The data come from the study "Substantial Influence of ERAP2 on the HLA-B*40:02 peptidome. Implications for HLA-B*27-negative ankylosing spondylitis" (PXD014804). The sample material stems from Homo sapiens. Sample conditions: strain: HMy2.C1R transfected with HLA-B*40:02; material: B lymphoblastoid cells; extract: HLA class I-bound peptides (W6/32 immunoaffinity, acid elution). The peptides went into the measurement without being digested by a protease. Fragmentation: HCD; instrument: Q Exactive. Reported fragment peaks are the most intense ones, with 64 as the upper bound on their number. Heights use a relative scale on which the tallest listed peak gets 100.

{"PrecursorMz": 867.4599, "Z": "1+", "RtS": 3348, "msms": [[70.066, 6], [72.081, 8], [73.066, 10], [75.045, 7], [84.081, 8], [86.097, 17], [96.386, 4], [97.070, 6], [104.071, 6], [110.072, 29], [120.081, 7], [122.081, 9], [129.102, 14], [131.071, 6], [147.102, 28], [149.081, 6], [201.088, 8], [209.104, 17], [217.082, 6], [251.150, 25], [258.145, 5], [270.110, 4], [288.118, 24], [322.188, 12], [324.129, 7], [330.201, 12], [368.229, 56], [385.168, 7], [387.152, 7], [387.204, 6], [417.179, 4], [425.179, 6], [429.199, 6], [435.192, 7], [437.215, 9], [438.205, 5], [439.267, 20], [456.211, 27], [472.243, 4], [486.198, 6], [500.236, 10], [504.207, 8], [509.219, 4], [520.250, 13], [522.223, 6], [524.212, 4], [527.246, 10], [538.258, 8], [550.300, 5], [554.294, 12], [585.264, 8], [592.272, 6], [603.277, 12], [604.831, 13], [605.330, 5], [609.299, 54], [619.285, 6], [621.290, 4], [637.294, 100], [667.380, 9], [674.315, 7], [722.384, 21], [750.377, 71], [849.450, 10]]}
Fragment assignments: y3 368.229 | y4 439.267 | y5 554.294 | y6 667.380 | b2 201.088 | b4 429.199 | b5 500.236 | b6 637.294 | b7 750.377 | b6-H2O 619.285 | a5 472.243 | a6 609.299 | a7 722.384 | parent-H2O 849.450 | internal AH 209.104 | internal HL 251.150 | internal AHL 322.188 | internal DAH 324.129 | internal IDAH 437.215 | immonium V 72.081 | immonium L/I 86.097 | immonium H 110.072
Best match: AEIDAHLV (99%)
Modified residues: none | Elemental formula: C38H62N10O13 | Calculated monoisotopic mass: 866.4498 Da | Error: +3.3 ppm | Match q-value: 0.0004 | Organism: Homo sapiens
Further peaks fit a co-eluting peptide: SEAFSVASA (1+, m/z 868.40): b2 217.082 | b3 288.118 | b4 435.192 | b5 522.223 | b6 621.290